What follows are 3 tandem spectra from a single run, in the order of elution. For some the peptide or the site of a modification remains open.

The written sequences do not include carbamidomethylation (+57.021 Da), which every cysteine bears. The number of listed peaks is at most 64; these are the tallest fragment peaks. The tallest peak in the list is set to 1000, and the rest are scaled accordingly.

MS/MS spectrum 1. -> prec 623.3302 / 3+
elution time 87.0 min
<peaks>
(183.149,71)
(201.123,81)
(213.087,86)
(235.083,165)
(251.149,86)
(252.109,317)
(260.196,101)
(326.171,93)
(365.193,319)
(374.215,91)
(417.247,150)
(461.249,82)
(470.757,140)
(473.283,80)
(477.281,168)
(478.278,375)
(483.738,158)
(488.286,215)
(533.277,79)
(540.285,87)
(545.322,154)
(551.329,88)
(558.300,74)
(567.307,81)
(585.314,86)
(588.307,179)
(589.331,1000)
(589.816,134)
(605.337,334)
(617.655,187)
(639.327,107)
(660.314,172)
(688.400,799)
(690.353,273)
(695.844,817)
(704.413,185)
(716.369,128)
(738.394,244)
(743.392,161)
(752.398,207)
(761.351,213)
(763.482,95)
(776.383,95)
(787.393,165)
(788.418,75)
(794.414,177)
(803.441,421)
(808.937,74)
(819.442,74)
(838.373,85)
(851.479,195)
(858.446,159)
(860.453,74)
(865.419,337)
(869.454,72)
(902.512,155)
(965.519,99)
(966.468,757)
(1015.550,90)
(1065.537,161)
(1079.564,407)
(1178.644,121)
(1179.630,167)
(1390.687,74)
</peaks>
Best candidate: NHLLPDIVTCVQ(+0.98)SSRK, 0.99
Mods: deamidation on Q12
Elemental formula: C79H134N24O26S
Precursor mass error: +3.5 ppm
Protein: Cancer-related nucleoside-triphosphatase (NTPCR, Q9BSD7)
Residues the ladder does not order: P5-D6, C10-Q12, S13-K16
Fragment annotation: 477.281 (y_4) | 865.419 (y_7) | 966.468 (y_8) | 483.738 (y_8++) | 1065.537 (y_9) | 533.277 (y_9++) | 589.816 (y_10++) | 1390.687 (y_12) | 752.398 (y_13++) | 808.937 (y_14++) | 585.314 (y_15+++) | 252.109 (b_2) | 365.193 (b_3) | 478.278 (b_4) | 690.353 (b_6) | 803.441 (b_7) | 902.512 (b_8) | 588.307 (y_5-H2O) | 743.392 (y_13-H2O++) | 235.083 (b_2-NH3) | 461.249 (b_4-NH3) | 558.300 (b_5-NH3) | 617.655 (parent-NH3+++) | 201.123 (VT internal) | 213.087 (PD internal) | 251.149 (HL internal) | 326.171 (LPD internal)

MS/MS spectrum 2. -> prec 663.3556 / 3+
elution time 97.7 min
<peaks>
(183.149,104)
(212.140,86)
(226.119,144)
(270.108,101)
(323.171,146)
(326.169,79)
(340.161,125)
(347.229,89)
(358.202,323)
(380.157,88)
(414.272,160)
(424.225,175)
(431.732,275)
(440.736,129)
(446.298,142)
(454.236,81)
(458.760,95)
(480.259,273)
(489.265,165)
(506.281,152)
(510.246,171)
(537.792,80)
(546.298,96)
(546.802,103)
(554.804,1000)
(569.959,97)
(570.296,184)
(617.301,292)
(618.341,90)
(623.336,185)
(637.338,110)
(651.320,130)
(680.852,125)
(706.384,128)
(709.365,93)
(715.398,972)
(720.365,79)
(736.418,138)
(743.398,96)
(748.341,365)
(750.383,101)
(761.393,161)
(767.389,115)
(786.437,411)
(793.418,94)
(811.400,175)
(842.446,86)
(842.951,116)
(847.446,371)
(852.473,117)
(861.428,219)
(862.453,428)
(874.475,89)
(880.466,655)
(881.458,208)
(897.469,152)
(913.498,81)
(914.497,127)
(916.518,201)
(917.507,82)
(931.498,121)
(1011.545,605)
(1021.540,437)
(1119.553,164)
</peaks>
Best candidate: PQFHLLGSPPQAPGDVSLK, 0.90
Mods: none
Elemental formula: C91H142N24O26
Precursor mass error: -3.9 ppm
Protein: Kelch-like protein 42 (KLHL42, Q9P2K6)
Residues the ladder does not order: P1-Q2, F3-H4, G7-S8, G14-D15, S17-K19
Fragment annotation: 347.229 (y_3) | 446.298 (y_4) | 618.341 (y_6) | 715.398 (y_7) | 358.202 (y_7++) | 786.437 (y_8) | 914.497 (y_9) | 1011.545 (y_10) | 506.281 (y_10++) | 554.804 (y_11++) | 226.119 (b_2) | 510.246 (b_4) | 623.336 (b_5) | 736.418 (b_6) | 880.466 (b_8) | 440.736 (b_8++) | 489.265 (b_9++) | 537.792 (b_10++) | 637.338 (b_12++) | 897.469 (y_9-NH3) | 546.298 (y_11-NH3++) | 862.453 (b_8-H2O) | 431.732 (b_8-H2O++) | 480.259 (b_9-H2O++) | 852.473 (a_8) | 270.108 (PGD internal) | 323.171 (PPQ internal) | 546.802 (y_11-NH3++ isotope)

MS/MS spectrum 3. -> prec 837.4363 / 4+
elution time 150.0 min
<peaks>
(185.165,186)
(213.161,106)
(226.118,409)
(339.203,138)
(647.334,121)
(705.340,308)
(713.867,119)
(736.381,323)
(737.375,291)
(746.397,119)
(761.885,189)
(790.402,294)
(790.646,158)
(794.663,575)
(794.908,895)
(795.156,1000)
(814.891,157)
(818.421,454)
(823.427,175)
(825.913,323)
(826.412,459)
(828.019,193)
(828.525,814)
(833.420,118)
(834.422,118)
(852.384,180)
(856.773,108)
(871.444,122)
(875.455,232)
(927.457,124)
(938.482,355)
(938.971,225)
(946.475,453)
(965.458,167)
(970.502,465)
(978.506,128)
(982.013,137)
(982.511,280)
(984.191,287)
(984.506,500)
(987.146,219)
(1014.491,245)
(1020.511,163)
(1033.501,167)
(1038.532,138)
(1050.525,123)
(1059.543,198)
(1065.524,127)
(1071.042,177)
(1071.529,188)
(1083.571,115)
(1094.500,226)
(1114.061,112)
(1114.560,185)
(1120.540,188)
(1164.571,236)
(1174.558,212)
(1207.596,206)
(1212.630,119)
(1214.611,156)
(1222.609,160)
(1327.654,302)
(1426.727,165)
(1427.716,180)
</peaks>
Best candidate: GLPQLGTLGAGNHYAEIQVVDEIFNEYAAKK via the M+1 peak, 0.70; or GLPQLGTLGAGNHYAEIQ(+0.98)VVDEIFNEYAAKK, 0.20
Either deamidation, or the instrument picked a heavier isotope.
Protein: RNA-splicing ligase RtcB homolog (RTCB, Q9Y3I0)
Fragment annotation for the first candidate: 823.427 (y_7) | 970.502 (y_8) | 1083.571 (y_9) | 1212.630 (y_10) | 1327.654 (y_11) | 1426.727 (y_12) | 713.867 (y_12++) | 1065.524 (y_18++) | 927.457 (y_25+++) | 946.475 (y_26+++) | 794.663 (y_29++++) | 790.402 (b_16++) | 705.340 (y_12-NH3++) | 818.421 (y_14-H2O++) | 875.455 (y_15-NH3++) | 339.203 (LPQ internal) | 794.908 (y_29++++ isotope) | 795.156 (y_29++++ 2nd isotope)

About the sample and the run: Material from Homo sapiens was analysed. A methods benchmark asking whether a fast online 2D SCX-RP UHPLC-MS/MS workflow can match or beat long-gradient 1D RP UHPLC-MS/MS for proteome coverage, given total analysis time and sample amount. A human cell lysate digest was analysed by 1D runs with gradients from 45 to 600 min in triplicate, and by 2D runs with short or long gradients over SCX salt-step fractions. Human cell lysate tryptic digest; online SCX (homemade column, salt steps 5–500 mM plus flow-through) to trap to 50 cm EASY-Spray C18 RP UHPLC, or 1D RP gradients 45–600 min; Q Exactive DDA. Sample conditions: run type: fraction series; material: cell lysate tryptic digest; method: 2D SCX-RP UHPLC-MS/MS, long gradients; fraction: SCX 500 mM salt step. Cleavage enzyme: trypsin. Fragmentation used: HCD.